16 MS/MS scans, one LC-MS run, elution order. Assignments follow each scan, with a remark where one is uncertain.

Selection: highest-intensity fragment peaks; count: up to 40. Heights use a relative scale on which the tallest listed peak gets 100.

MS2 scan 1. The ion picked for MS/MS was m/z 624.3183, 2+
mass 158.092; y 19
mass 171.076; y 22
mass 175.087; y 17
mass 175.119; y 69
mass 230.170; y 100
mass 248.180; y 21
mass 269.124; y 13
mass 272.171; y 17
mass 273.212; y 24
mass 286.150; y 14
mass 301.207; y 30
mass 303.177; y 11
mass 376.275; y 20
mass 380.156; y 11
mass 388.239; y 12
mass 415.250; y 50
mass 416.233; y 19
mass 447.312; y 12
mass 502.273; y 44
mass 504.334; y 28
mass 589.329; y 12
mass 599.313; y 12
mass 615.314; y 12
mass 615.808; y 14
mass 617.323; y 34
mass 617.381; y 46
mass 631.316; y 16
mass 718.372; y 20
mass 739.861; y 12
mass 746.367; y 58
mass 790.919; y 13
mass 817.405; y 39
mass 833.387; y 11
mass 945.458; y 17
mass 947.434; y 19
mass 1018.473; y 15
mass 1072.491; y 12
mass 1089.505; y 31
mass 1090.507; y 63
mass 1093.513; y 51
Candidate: [TMT6plex]-ANW[Oxidation]EAQQR
Probability correct: 0.90
Peak labels: 230.170 [cleaved tag] | 175.119 [y1+] | 746.367 [b4+] | 415.250 [b2+] | 502.273 [y4+] | 817.405 [b5+] | 617.323 [b3+] | 301.207 [b1+] | 273.212 [a1+] | 718.372 [a4+] | 947.434 [y7+] | 158.092 [y1-NH3+] | 945.458 [b6+] | 631.316 [y5+] | 615.808 [parent-NH3++] | 286.150 [y2-NH3+] | 599.313 [b3-H2O+] | 589.329 [a3+] | 615.314 [parent-H2O++] | 833.387 [y6+] | 303.177 [y2+]

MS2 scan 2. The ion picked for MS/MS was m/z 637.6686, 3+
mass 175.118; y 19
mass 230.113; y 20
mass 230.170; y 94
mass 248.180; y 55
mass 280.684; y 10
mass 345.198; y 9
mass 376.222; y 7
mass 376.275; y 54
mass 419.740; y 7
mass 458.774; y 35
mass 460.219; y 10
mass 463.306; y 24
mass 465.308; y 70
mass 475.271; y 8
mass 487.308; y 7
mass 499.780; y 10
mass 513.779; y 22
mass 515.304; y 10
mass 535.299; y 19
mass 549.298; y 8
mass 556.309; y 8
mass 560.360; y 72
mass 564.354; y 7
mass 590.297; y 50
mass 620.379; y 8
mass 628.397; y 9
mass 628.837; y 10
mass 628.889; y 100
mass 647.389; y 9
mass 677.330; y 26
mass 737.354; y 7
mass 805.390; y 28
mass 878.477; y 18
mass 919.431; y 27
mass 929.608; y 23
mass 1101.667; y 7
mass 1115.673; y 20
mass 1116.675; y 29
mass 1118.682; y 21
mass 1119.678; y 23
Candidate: [TMT6plex]-STGDSQNLGSSSPSK[TMT6plex] selected as M+1
Probability correct: 0.99
Peak labels: 230.170 [cleaved tag] | 560.360 [y3+] | 376.275 [y1+] | 590.297 [b4+] | 805.390 [b6+] | 919.431 [b7+] | 677.330 [b5+] | 463.306 [y2+] | 878.477 [y7+] | 280.684 [y3++] | 647.389 [y4+] | 475.271 [b3+]

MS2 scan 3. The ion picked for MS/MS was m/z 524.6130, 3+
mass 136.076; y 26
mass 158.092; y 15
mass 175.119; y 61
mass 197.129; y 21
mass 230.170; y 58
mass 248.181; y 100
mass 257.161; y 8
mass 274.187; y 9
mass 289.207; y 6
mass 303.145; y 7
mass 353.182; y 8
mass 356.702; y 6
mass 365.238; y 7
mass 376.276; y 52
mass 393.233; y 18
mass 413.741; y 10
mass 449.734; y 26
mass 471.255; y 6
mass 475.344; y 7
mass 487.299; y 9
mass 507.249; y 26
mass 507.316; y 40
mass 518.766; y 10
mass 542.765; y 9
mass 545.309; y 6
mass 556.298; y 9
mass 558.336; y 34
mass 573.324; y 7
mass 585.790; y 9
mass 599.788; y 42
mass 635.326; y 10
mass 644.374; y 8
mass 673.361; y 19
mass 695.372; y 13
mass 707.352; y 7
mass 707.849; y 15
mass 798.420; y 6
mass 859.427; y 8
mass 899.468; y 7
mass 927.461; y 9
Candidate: [TMT6plex]-YYRADDANVVR selected as M+1
Probability correct: 0.99
Peak labels: 175.119 [y1+] | 230.170 [cleaved tag] | 599.788 [b8++] | 558.336 [y5+] | 136.076 [immonium Y] | 449.734 [b5++] | 507.249 [b6++] | 673.361 [y6+] | 393.233 [b1+] | 158.092 [y1-NH3+] | 695.372 [b3-NH3+] | 542.765 [b7++] | 487.299 [y4+] | 556.298 [b2+] | 274.187 [y2+] | 257.161 [y2-NH3+] | 859.427 [y8+] | 365.238 [a1+] | 356.702 [b3++]

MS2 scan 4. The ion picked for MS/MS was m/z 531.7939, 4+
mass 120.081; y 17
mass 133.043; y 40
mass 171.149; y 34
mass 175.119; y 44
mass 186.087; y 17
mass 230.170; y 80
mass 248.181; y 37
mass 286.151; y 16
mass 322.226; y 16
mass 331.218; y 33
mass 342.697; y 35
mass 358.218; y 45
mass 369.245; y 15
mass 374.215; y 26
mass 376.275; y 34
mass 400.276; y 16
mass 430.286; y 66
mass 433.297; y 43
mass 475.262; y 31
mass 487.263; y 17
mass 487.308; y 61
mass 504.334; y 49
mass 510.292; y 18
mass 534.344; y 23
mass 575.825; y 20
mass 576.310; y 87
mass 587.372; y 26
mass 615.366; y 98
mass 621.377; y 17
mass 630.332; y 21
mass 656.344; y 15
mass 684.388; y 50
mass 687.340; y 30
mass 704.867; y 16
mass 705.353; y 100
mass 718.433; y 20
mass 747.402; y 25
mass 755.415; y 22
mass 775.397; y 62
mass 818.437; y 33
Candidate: [TMT6plex]-RLTDEEFREPSTGK[TMT6plex] selected as M+1
Probability correct: 0.99
Peak labels: 230.170 [cleaved tag] | 358.218 [b4++] | 433.297 [y2+] | 376.275 [y1+] | 534.344 [y3+] | 630.332 [b8-NH3++] | 718.433 [y5+] | 575.825 [y8++] | 487.263 [b6++] | 120.081 [immonium F] | 621.377 [y4+] | 704.867 [y10++]

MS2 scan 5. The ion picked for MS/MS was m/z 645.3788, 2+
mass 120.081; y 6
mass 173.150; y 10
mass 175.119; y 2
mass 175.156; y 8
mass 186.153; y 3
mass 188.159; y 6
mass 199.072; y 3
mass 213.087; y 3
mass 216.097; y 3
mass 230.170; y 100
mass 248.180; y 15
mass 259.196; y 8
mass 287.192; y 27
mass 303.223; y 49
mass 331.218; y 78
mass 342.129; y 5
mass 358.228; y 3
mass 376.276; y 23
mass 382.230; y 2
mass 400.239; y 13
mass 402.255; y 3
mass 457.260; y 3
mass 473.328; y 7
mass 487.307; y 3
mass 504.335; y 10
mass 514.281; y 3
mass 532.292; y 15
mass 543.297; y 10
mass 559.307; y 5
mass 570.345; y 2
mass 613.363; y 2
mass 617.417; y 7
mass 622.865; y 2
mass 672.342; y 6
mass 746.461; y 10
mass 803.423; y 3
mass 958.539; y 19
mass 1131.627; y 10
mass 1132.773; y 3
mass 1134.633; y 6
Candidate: [TMT6plex]-TPDELQK[TMT6plex] selected as M+1
Probability correct: 0.99
Peak labels: 230.170 [cleaved tag] | 331.218 [b1+] | 303.223 [a1+] | 376.276 [y1+] | 958.539 [y6+] | 543.297 [b3+] | 504.335 [y2+] | 746.461 [y4+] | 617.417 [y3+] | 672.342 [b4+] | 342.129 [int(PDE)] | 487.307 [y2-NH3+] | 213.087 [int(PD)]

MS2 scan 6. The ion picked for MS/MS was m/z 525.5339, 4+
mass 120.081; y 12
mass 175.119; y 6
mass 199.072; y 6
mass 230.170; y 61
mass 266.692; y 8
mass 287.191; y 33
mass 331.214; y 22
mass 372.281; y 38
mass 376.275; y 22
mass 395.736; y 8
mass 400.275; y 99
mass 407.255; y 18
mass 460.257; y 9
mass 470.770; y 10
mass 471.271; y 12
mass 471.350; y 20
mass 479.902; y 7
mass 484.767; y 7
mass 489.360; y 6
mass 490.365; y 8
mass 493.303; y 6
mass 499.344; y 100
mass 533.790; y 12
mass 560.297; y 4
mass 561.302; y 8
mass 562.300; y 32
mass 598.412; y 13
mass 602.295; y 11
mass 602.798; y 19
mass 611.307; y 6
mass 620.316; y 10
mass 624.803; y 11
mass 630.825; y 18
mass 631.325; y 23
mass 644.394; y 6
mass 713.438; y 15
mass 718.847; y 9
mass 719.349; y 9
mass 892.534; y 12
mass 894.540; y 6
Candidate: [TMT6plex]-GLVVDM[Oxidation]DGFEEERK[TMT6plex] selected as M+1
Probability correct: 0.90
Peak labels: 499.344 [b3+] | 400.275 [b2+] | 230.170 [cleaved tag] | 372.281 [a2+] | 287.191 [b1+] | 562.300 [y7++] | 376.275 [y1+] | 331.214 [y3++] | 471.350 [a3+] | 713.438 [b5+] | 598.412 [b4+] | 533.790 [y6++] | 120.081 [immonium F] | 460.257 [y5++] | 395.736 [y4++] | 266.692 [y2++] | 644.394 [y3-NH3+]

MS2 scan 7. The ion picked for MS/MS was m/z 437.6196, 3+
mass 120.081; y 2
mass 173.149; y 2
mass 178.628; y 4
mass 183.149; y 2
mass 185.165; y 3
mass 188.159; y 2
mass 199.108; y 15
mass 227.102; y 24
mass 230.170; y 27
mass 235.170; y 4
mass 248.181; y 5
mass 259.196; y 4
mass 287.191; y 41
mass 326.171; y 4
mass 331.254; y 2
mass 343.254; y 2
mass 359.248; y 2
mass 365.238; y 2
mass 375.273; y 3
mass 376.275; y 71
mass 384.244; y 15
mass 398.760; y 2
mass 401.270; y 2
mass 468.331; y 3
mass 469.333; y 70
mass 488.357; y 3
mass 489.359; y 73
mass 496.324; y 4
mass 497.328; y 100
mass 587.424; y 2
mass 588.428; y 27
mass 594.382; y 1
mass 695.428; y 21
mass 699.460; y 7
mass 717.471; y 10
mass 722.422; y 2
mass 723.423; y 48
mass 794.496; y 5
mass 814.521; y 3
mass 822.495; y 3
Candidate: [TMT6plex]-GPIPEVLK[TMT6plex]
Probability correct: 0.99
Peak labels: 497.328 [b3+] | 489.359 [y2+] | 376.275 [y1+] | 469.333 [a3+] | 723.423 [b5+] | 287.191 [b1+] | 230.170 [cleaved tag] | 588.428 [y3+] | 227.102 [int(PE)] | 695.428 [a5+] | 199.108 [int(PE-CO)] | 384.244 [b2+] | 717.471 [y4+] | 699.460 [y4-H2O+] | 794.496 [a6+] | 326.171 [int(PEV)] | 259.196 [a1+] | 814.521 [y5+] | 822.495 [b6+] | 359.248 [y1-NH3+] | 398.760 [y5-H2O++] | 594.382 [b4+]

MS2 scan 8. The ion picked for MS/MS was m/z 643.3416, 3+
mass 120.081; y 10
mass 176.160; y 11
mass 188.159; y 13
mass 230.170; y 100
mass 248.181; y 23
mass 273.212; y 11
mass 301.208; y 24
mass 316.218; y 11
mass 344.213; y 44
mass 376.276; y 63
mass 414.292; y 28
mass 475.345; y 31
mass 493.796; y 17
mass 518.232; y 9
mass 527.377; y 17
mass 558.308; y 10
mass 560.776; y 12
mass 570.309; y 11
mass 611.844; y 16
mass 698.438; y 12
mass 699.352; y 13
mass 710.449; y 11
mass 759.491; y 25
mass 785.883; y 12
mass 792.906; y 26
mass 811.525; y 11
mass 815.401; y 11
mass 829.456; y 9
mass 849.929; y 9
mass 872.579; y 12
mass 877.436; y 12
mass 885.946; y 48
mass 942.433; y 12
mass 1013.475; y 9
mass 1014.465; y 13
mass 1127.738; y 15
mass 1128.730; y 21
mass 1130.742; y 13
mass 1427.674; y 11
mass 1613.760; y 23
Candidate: unidentified

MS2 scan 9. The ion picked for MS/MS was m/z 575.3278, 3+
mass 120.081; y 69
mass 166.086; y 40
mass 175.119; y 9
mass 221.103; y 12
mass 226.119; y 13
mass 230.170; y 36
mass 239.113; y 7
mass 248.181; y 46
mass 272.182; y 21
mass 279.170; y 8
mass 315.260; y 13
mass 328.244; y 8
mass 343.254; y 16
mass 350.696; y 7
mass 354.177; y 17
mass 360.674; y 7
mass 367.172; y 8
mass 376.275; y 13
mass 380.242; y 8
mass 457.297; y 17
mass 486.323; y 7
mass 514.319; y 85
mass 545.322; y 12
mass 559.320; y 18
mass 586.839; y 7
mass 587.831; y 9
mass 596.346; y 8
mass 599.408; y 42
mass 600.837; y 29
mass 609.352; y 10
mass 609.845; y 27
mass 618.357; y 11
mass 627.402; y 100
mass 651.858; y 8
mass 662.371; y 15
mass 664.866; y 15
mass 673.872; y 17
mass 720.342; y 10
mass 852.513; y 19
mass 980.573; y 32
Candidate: [TMT6plex]-INGIPQQHTQVLF
Probability correct: 0.99
Peak labels: 627.402 [b4+] | 514.319 [b3+] | 120.081 [immonium F] | 599.408 [a4+] | 166.086 [y1+] | 230.170 [cleaved tag] | 980.573 [b7+] | 600.837 [b9-H2O++] | 609.845 [b9++] | 852.513 [b6+] | 559.320 [b8++] | 354.177 [int(PQQ)] | 673.872 [b10++] | 457.297 [b2+] | 343.254 [b1+] | 664.866 [b10-H2O++] | 226.119 [int(PQ)] | 315.260 [a1+] | 221.103 [int(HT-H2O)] | 720.342 [int(PQQHTQ)] | 279.170 [y2+] | 367.172 [int(QHT)] | 239.113 [int(HT)] | 486.323 [a3+]

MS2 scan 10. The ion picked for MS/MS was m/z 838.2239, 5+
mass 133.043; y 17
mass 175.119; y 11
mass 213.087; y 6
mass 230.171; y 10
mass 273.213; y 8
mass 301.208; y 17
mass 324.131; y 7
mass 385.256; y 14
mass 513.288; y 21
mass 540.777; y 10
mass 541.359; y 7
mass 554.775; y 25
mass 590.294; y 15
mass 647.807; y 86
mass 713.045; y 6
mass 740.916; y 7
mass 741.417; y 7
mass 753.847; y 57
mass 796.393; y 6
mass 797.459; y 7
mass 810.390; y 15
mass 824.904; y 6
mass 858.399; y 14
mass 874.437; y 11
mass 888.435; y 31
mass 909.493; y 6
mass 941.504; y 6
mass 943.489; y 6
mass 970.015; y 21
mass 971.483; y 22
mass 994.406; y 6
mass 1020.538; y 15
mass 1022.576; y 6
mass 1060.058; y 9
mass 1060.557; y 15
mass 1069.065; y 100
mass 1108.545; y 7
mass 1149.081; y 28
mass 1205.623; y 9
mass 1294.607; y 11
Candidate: [TMT6plex]-APDAGGC[Carbamidomethyl]LHADPDLGVLC[Carbamidomethyl]PTGC[Carbamidomethyl]QLQEALLQQERPIR selected as M+2
Probability correct: 0.99
Peak labels: 1069.065 [y18++] | 647.807 [b11++] | 753.847 [b13++] | 888.435 [b16++] | 1149.081 [y19++] | 554.775 [b9++] | 971.483 [b8+] | 513.288 [b3+] | 970.015 [y16++] | 133.043 [immonium C(cam)] | 301.208 [b1+] | 1060.557 [y18-NH3++] | 590.294 [b10++] | 810.390 [b14++] | 1020.538 [y17++] | 858.399 [b7+] | 385.256 [y3+] | 1294.607 [b11+] | 175.119 [y1+] | 230.171 [cleaved tag] | 1205.623 [y20++] | 1060.058 [y18-H2O++] | 273.213 [a1+] | 324.131 [int(HAD)] | 541.359 [y4+] | 797.459 [y13++] | 1108.545 [b9+] | 741.417 [y12++ iso1] | 740.916 [y12++] | 713.045 [y18+++] | 213.087 [int(PD)] | 943.489 [a8+] | 941.504 [y15++] | 1022.576 [y8-NH3+] | 909.493 [y7-NH3+]

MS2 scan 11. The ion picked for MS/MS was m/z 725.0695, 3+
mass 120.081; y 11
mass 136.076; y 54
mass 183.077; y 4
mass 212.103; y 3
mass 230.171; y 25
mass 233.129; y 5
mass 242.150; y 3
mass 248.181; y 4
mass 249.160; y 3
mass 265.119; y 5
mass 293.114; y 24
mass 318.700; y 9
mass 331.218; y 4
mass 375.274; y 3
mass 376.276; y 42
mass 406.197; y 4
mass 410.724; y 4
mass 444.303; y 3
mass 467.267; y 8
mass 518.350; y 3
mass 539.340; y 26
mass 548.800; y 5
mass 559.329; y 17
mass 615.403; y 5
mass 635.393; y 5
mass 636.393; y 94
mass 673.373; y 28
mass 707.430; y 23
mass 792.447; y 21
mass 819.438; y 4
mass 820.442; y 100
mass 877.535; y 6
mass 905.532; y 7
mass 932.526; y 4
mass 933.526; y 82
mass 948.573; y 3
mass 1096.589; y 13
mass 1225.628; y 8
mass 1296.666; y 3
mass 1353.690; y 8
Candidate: [TMT6plex]-TLDGGFIYEAGLAPYK[TMT6plex]
Probability correct: 0.99
Peak labels: 820.442 [b6+] | 636.393 [y3+] | 933.526 [b7+] | 136.076 [immonium Y] | 376.276 [y1+] | 673.373 [b5+] | 539.340 [y2+] | 230.171 [cleaved tag] | 293.114 [int(YE)] | 707.430 [y4+] | 792.447 [a6+] | 559.329 [b3+] | 1096.589 [b8+] | 120.081 [immonium F] | 318.700 [y3++] | 1353.690 [b11+] | 1225.628 [b9+] | 905.532 [a7+] | 877.535 [y6+] | 265.119 [int(YE-CO)] | 406.197 [int(IYE)] | 331.218 [b1+] | 444.303 [b2+] | 242.150 [int(AGL)] | 948.573 [y7+] | 1296.666 [b10+]

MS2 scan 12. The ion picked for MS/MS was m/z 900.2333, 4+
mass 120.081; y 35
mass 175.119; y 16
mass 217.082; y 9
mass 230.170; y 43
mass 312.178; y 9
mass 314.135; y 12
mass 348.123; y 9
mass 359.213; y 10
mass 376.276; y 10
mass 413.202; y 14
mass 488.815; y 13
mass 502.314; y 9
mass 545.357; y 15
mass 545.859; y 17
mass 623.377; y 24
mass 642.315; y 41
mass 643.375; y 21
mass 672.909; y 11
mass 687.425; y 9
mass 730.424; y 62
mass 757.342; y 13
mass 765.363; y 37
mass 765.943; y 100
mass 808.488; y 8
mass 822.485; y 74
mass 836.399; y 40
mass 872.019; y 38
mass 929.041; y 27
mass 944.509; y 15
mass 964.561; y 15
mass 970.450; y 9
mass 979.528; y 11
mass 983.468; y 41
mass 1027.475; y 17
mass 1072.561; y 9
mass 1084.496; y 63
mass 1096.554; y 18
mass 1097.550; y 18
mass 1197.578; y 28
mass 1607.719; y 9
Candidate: [TMT6plex]-SDITK[TMT6plex]LEVDAIVNAANSSLLGGGGVDGC[Carbamidomethyl]IHR selected as M+1
Probability correct: 0.98
Peak labels: 765.943 [b10++] | 822.485 [b11++] | 1084.496 [y11+] | 730.424 [b9++] | 230.170 [cleaved tag] | 642.315 [y5+] | 872.019 [b12++] | 1197.578 [y12+] | 929.041 [b13++] | 623.377 [b7++] | 1027.475 [y10+] | 175.119 [y1+] | 964.561 [b14++] | 757.342 [y6+] | 672.909 [b8++] | 687.425 [int(DITK[TMT6plex])] | 502.314 [b5++] | 970.450 [y9+] | 312.178 [y2+]

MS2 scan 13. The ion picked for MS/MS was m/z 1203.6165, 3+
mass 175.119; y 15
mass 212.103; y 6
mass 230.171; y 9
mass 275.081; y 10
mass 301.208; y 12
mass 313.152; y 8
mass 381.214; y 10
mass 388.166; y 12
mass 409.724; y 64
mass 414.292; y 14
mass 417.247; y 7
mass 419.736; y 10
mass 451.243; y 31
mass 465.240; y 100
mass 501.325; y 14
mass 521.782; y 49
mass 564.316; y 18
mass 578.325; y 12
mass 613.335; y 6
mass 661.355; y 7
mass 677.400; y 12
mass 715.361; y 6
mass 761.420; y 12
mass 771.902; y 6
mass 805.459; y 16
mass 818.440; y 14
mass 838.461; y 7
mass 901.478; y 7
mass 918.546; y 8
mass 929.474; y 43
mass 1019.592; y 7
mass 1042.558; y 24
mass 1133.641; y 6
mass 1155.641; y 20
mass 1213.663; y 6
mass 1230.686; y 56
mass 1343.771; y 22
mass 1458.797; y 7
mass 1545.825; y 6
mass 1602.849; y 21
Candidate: [TMT6plex]-AISC[Carbamidomethyl]M[Oxidation]GQIIC[Carbamidomethyl]NLGDNLGSDLPNTLQIFLER selected as M+1
Probability correct: 0.85
Peak labels: 1230.686 [y10+] | 929.474 [b7-CH4SO+] | 1042.558 [b8-CH4SO+] | 1343.771 [y11+] | 1602.849 [y14+] | 1155.641 [b9-CH4SO+] | 564.316 [y4+] | 805.459 [y6+] | 175.119 [y1+] | 501.325 [b3+] | 414.292 [b2+] | 301.208 [b1+] | 388.166 [int(IC[Carbamidomethyl]N)] | 677.400 [y5+] | 230.171 [cleaved tag] | 918.546 [y7+] | 313.152 [int(PNT)] | 417.247 [y3+] | 661.355 [b4+] | 1019.592 [y8+] | 1458.797 [y12+] | 1545.825 [y13+] | 1133.641 [y9+] | 1213.663 [y10-NH3+]

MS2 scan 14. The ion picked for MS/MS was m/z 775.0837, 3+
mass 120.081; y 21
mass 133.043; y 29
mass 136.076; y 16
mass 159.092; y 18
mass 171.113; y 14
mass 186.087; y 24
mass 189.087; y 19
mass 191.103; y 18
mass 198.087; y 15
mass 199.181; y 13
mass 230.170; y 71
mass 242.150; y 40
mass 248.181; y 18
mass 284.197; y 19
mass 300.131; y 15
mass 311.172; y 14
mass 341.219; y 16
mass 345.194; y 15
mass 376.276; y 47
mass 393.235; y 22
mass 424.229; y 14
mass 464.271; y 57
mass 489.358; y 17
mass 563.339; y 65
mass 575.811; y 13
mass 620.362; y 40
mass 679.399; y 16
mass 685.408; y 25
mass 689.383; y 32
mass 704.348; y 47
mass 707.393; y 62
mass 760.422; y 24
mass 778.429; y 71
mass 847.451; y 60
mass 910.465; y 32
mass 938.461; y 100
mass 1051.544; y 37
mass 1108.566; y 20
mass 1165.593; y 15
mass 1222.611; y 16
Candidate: [TMT6plex]-YAVGSAC[Carbamidomethyl]IGGGQGIAVIIQSTA selected as M+1
Probability correct: 0.99
Peak labels: 938.461 [b7+] | 778.429 [b6+] | 230.170 [cleaved tag] | 563.339 [b3+] | 707.393 [b5+] | 464.271 [b2+] | 242.150 [int(IQ)] | 620.362 [b4+] | 1051.544 [b8+] | 910.465 [a7+] | 689.383 [b5-H2O+] | 133.043 [immonium C(cam)] | 760.422 [b6-H2O+] | 186.087 [int(GQ)] | 393.235 [b1+] | 1108.566 [b9+] | 284.197 [int(IAV)] | 189.087 [int(ST)] | 191.103 [y2+] | 679.399 [a5+] | 1222.611 [b11+] | 136.076 [immonium Y] | 341.219 [int(GIAV)] | 300.131 [int(GGGQ)] | 1165.593 [b10+] | 171.113 [int(AV)]

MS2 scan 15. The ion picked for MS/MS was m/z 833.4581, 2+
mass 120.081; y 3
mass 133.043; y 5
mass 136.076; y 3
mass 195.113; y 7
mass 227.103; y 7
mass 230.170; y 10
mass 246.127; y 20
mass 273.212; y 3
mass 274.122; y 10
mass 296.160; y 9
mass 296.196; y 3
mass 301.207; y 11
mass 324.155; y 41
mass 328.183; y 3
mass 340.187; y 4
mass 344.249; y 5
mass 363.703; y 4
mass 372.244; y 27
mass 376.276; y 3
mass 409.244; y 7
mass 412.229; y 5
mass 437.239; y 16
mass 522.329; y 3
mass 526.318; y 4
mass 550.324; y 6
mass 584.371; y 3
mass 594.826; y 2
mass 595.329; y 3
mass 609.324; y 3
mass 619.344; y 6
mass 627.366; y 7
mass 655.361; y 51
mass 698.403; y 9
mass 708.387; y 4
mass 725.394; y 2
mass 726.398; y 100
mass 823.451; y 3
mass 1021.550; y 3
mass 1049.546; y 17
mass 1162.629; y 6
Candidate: [TMT6plex]-AAPGEAPPELLC[Carbamidomethyl]LV
Probability correct: 0.99
Peak labels: 726.398 [b6+] | 655.361 [b5+] | 324.155 [int(PPE)] | 372.244 [b2+] | 246.127 [int(LC[Carbamidomethyl]-CO)] | 1049.546 [b9+] | 437.239 [int(PPEL)] | 301.207 [b1+] | 274.122 [int(LC[Carbamidomethyl])] | 230.170 [cleaved tag] | 698.403 [a6+] | 627.366 [a5+] | 195.113 [int(PP)] | 227.103 [int(PE)] | 550.324 [int(PPELL)] | 1162.629 [b10+] | 133.043 [immonium C(cam)] | 344.249 [a2+] | 708.387 [b6-H2O+] | 526.318 [b4+] | 340.187 [int(PEL)] | 273.212 [a1+] | 1021.550 [a9+] | 823.451 [b7+]

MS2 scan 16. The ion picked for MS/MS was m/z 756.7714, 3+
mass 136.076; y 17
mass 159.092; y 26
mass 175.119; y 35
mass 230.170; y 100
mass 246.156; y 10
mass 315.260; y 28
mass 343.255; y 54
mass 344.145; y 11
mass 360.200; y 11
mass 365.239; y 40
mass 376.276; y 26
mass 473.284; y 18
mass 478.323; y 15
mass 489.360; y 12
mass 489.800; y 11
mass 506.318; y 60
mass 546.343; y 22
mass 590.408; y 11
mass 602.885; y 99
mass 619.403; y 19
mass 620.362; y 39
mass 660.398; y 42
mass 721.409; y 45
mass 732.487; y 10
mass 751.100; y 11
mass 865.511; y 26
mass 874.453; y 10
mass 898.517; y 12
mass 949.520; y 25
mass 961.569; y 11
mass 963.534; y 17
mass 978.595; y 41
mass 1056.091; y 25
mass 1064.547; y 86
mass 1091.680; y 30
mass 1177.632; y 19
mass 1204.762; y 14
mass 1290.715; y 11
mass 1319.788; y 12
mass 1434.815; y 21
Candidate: [TMT6plex]-YNLTLIWNRHMT[Dehydrated]ILIR
Probability correct: 0.35
Peak labels: 230.170 [cleaved tag] | 721.409 [b4+] | 365.239 [a1+] | 620.362 [b3+] | 175.119 [y1+] | 159.092 [immonium W] | 865.511 [y7+] | 1434.815 [y11+] | 136.076 [immonium Y] | 751.100 [parent-NH3+++]

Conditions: Source organism: Homo sapiens. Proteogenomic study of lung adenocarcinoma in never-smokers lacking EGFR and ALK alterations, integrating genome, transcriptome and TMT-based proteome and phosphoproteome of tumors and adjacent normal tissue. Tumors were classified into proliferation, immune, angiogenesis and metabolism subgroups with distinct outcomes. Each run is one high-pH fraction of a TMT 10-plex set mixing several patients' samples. Sample conditions: material: lung tissue; clinical group: never-smoker lung adenocarcinoma without EGFR or ALK alteration; extract: tryptic peptides, high-pH reversed-phase fraction, global proteome; fraction: 7. Proteins were subjected to digestion with trypsin. Which instrument and fragmentation? Q Exactive and HCD.